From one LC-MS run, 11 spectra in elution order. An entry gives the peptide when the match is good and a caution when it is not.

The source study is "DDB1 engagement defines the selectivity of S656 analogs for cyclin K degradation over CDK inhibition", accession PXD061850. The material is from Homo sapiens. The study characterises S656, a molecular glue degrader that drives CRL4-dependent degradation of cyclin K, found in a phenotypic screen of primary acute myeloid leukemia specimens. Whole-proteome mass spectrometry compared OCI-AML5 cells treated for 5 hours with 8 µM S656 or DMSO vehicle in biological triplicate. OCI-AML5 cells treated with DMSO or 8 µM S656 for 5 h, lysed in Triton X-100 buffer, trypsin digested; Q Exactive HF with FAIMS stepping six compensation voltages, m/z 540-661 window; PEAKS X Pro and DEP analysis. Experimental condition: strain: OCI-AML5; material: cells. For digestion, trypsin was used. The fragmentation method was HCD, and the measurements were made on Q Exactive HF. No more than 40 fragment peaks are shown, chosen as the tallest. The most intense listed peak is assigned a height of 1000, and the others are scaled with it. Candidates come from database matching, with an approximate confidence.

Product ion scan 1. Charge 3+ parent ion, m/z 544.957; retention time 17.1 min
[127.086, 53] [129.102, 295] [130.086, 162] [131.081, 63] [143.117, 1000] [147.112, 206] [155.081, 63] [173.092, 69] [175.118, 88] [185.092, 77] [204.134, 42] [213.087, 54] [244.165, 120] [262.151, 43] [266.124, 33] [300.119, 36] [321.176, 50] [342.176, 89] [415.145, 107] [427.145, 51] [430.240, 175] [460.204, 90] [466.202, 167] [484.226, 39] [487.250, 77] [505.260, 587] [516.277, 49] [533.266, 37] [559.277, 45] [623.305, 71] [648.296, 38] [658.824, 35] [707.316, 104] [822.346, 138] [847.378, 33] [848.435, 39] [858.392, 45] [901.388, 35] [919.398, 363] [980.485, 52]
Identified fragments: y1 +K (147.11), b9 (980.49), b10 2+ +H (559.28), b11 2+ +Q (623.31), b12 2+ +A (658.82), y1-H2O (129.10), y1-NH3 (130.09)
Peptide candidates:
  (+26.02)-RGSNTTSHLHQAVAK (confidence 0.30)

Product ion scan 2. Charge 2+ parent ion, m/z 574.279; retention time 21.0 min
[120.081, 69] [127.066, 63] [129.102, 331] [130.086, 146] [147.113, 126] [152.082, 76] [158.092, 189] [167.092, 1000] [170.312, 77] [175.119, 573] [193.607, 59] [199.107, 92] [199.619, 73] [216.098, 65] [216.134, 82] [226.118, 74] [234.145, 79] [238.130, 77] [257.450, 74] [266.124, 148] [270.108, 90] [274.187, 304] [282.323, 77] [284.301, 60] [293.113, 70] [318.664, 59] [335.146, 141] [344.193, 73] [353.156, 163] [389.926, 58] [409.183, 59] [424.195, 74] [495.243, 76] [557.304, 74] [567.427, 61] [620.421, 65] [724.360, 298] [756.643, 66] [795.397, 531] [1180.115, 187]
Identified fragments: y1 +R (175.12), y2 +V (274.19), y6 (724.36), y7 +A (795.40), y8 2+ +H(+57.02) (495.24), b3 +SAH(+57.02) (353.16), b4 +A (424.20), y1-NH3 (158.09), b3-H2O (335.15)
Peptide candidates:
  SAH(+57.02)AGTYEVR (confidence 0.60)
  (+57.02)-SAHAGTYEVR (confidence 0.15)
These differ only in where the modification sits.

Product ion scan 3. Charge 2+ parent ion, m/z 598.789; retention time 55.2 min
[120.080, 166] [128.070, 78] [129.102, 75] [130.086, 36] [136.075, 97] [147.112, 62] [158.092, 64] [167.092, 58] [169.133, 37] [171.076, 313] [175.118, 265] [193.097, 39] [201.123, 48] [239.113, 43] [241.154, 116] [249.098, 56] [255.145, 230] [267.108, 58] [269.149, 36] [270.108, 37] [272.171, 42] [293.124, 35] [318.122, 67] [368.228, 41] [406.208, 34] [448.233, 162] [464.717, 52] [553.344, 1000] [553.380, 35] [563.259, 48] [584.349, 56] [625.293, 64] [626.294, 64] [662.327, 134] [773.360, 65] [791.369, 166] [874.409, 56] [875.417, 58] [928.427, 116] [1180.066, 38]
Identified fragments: y1 +R (175.12), y3 +LC(+57.02) (448.23), y4 +D (563.26), y5 +V (662.33), y6 +E (791.37), y7 +H (928.43), y7 2+ (464.72), b2 +(+26.02)-LE (269.15), b3 +H (406.21), y1-NH3 (158.09), y2-NH3 (318.12), y6-H2O (773.36), a2 (241.15)
Peptide candidates:
  (+26.02)-LEHEVDLC(+57.02)R (confidence 0.90)
Intensity explained: 31%; Bond coverage: 6 of 8; Residues whose order the peaks leave open: L1-E2, L7-C8

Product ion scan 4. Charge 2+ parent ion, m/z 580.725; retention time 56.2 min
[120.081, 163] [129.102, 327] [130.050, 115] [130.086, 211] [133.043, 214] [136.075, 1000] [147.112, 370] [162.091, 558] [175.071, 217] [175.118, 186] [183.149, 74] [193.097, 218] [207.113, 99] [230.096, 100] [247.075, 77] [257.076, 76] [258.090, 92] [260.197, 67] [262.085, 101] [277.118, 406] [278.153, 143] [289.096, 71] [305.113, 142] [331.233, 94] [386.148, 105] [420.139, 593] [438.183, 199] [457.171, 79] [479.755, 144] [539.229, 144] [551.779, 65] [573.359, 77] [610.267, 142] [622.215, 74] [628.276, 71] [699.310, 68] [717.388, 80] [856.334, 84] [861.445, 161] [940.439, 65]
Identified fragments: y1 +K (147.11), y2 +M (278.15), y3 +C(+57.02) (438.18), y4 +T (539.23), y5 +A (610.27), y7 +DM (856.33), b2 +(+26.02)-YD (305.11), b3 +D (420.14), b5 +MA (622.22), y1-H2O (129.10), y1-NH3 (130.09), a1 (162.09), a2 (277.12), internal DM (247.08), internal TC(+57.02) (262.09), imm(C(cam)) (133.04), imm(Y) (136.08)
Peptide candidates:
  (+26.02)-YDDMATC(+57.02)MK (confidence 0.90)
Intensity explained: 66%; Bond coverage: 7 of 8; Residues whose order the peaks leave open: Y1-D2

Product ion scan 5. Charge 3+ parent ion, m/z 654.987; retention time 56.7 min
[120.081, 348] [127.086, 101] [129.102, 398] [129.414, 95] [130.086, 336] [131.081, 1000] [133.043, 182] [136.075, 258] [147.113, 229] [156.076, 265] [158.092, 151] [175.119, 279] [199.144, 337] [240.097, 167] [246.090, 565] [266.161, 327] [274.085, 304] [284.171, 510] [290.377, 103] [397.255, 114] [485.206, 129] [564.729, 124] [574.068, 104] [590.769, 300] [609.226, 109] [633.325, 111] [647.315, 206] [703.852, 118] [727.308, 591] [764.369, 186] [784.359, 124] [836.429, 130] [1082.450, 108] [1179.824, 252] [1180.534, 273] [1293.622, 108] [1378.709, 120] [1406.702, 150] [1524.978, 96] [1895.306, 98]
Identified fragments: y1 +K (147.11), y2 +H (284.17), y3 +L (397.26), b2 +(+26.02)-SC(+57.02) (274.09), b10 2+ (564.73), b13 2+ +PLD (727.31), y1-H2O (129.10), y1-NH3 (130.09), y2-H2O (266.16), y15-H2O 2+ (836.43), a2 (246.09), imm(C(cam)) (133.04)
Peptide candidates:
  (+26.02)-SC(+57.02)GSSSHENRPLDLLHK (confidence 0.40)

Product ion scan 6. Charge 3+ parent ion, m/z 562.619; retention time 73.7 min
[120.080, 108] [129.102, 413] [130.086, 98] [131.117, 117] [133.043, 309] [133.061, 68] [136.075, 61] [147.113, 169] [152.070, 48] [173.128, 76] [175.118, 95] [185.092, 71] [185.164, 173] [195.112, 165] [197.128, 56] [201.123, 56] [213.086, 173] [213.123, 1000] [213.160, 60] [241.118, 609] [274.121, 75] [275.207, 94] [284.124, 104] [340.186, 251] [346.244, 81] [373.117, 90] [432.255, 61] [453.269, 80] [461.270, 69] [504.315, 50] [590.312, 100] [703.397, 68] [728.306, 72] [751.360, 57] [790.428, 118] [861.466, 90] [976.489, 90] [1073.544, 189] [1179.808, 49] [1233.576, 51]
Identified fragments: y1 +K (147.11), y2 +K (275.21), y3 +A (346.24), y4 +D (461.27), y5 +E (590.31), y6 +L (703.40), y7 +S (790.43), y8 +A (861.47), y9 +D (976.49), y10 +P (1073.54), y11 +C(+57.02) (1233.58), b2 +(+26.02)-DV (241.12), b3 +V (340.19), b4 +I (453.27), y1-H2O (129.10), y1-NH3 (130.09), a2 (213.12), internal SL-CO (173.13), internal PD-CO (185.09), internal VI-CO (185.16), internal SL (201.12), internal PD (213.09), internal VI (213.16), internal IC(+57.02) (274.12), internal PDA (284.12), internal C(+57.02)PD (373.12), imm(C(cam)) (133.04)
Peptide candidates:
  (+26.02)-DVVIC(+57.02)PDASLEDAKK (confidence 0.85)
Intensity explained: 83%; Bond coverage: 13 of 14; Residues whose order the peaks leave open: D1-V2

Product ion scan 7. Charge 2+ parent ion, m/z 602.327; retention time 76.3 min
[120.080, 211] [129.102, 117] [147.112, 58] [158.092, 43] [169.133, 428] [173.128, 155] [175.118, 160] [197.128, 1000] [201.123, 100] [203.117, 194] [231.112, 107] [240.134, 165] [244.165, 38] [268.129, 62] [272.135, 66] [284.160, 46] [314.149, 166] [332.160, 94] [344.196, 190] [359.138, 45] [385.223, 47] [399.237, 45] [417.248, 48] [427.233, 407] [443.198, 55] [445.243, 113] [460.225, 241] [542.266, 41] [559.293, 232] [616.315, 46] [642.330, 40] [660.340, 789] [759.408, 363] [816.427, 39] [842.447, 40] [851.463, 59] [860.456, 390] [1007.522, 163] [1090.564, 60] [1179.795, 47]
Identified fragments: y1 +R (175.12), y4 +GNN (460.23), y5 +V (559.29), y6 +T (660.34), y7 +V (759.41), y8 +T (860.46), y9 +F (1007.52), b2 +(+26.02)-LG (197.13), b3 +F (344.20), b4 +T (445.24), y1-NH3 (158.09), y2-NH3 (272.14), y4-NH3 (443.20), y5-NH3 (542.27), y6-H2O (642.33), y8-H2O (842.45), b4-H2O (427.23), a2 (169.13), a4 (417.25), internal TV-CO (173.13), internal TV (201.12), imm(F) (120.08)
Peptide candidates:
  (+26.02)-LGFTVTVGNNR (confidence 0.85)
Intensity explained: 79%; Bond coverage: 7 of 10; Residues whose order the peaks leave open: L1-G2, G8-N10

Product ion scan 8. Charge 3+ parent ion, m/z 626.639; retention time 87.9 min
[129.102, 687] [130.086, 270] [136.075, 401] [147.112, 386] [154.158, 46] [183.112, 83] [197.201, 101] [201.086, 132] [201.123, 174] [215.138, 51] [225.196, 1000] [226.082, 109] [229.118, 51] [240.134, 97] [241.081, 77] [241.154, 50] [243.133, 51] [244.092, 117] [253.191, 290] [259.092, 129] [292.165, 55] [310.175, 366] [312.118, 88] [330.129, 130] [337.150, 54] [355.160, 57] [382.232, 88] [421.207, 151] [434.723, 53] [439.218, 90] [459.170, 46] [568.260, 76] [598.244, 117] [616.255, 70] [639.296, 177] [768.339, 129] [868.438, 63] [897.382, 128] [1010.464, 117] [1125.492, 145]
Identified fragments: y1 +K (147.11), y2 +Y (310.18), y3 +E (439.22), y4 +E (568.26), y5 +A (639.30), y6 +E (768.34), y7 +E (897.38), y8 +L (1010.46), y9 +D (1125.49), b2 +(+26.02)-IL (253.19), b3 +E (382.23), b7 (868.44), b7 2+ (434.72), y1-H2O (129.10), y1-NH3 (130.09), y2-H2O (292.17), y3-H2O (421.21), a2 (225.20), internal EA (201.09), internal DL-CO (201.12), internal LE-CO (215.14), internal EN-H2O (226.08), internal DL (229.12), internal EE-H2O (241.08), internal LE (243.13), internal EN (244.09), internal EE (259.09), internal EEA-H2O (312.12), internal EEA (330.13), internal EEAE (459.17), imm(Y) (136.08)
Peptide candidates:
  (+26.02)-ILENEKDLEEAEEYK (confidence 0.90)
Intensity explained: 90%; Bond coverage: 11 of 14; Residues whose order the peaks leave open: I1-L2, N4-K6

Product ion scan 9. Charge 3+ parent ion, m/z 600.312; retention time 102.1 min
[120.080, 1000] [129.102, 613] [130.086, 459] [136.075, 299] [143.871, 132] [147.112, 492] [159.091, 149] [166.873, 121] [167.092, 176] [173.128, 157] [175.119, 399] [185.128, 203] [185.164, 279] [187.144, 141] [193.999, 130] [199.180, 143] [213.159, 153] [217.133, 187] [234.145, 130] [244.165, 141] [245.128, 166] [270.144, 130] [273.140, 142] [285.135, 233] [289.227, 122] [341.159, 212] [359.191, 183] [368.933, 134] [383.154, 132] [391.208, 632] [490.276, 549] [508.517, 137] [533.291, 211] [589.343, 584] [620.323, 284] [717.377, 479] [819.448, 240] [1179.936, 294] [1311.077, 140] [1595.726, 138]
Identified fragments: y1 +K (147.11), y5 (533.29), y6 +S (620.32), y7 +P (717.38), y7 2+ (359.19), b3 +(+26.02)-NLH (391.21), b4 +V (490.28), b5 +V (589.34), y1-H2O (129.10), y1-NH3 (130.09), b7-H2O (819.45), imm(F) (120.08)
Peptide candidates:
  (+26.02)-NLHVVFTMNPSSEGLK (confidence 0.40)

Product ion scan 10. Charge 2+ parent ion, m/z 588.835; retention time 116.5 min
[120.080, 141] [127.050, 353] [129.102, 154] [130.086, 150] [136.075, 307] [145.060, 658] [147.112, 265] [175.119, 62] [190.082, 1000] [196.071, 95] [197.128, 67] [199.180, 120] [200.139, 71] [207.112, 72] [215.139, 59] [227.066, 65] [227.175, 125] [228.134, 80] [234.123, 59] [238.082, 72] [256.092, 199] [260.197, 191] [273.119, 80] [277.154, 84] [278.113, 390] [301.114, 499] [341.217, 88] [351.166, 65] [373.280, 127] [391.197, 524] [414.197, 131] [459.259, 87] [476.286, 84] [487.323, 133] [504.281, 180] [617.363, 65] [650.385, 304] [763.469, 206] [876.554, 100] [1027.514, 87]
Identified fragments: y1 +K (147.11), y2 +L (260.20), y3 +L (373.28), y4 +N (487.32), y5 +Y (650.39), y6 +I (763.47), y7 +L (876.55), b2 +(+57.02)-DQ (301.11), b3 +L (414.20), y1-H2O (129.10), y1-NH3 (130.09), a1 (145.06), a2 (273.12), internal LI-CO (199.18), internal NL-CO (200.14), internal LI (227.18), internal NL (228.13), internal IY (277.15), internal YN (278.11), internal NLL (341.22), internal IYN (391.20), internal LIYN (504.28), imm(Y) (136.08)
Peptide candidates:
  (+57.02)-DQLIYNLLK (confidence 0.70)

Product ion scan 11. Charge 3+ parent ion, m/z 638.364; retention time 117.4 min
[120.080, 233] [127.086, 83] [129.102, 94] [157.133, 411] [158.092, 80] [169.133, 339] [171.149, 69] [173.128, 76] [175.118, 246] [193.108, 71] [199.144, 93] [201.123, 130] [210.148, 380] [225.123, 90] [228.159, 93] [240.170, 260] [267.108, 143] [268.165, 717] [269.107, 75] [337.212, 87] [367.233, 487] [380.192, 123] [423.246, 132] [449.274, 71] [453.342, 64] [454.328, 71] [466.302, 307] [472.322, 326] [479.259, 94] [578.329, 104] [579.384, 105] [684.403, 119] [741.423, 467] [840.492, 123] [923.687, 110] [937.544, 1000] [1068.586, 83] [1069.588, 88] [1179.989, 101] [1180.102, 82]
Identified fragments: y1 +R (175.12), y4 +AIL (472.32), y6 +PD (684.40), y7 +G (741.42), y8 +V (840.49), y9 +P (937.54), y10 +M (1068.59), b2 +(+26.02)-LQ (268.17), b3 +V (367.23), b4 +V (466.30), b5 +L (579.38), b7 2+ +EH (423.25), y1-NH3 (158.09), b4-NH3 (449.27), a2 (240.17), internal VV-CO (171.15), internal VV (199.14), internal EH (267.11), internal HM (269.11), internal LEH (380.19), internal VLEH (479.26), y10 iso1 (1069.59)
Peptide candidates:
  (+26.02)-LQVVLEHMPVGPDAILR (confidence 0.90)
Intensity explained: 67%; Bond coverage: 11 of 16; Residues whose order the peaks leave open: L1-Q2, E6-H7, P12-D13, A14-L16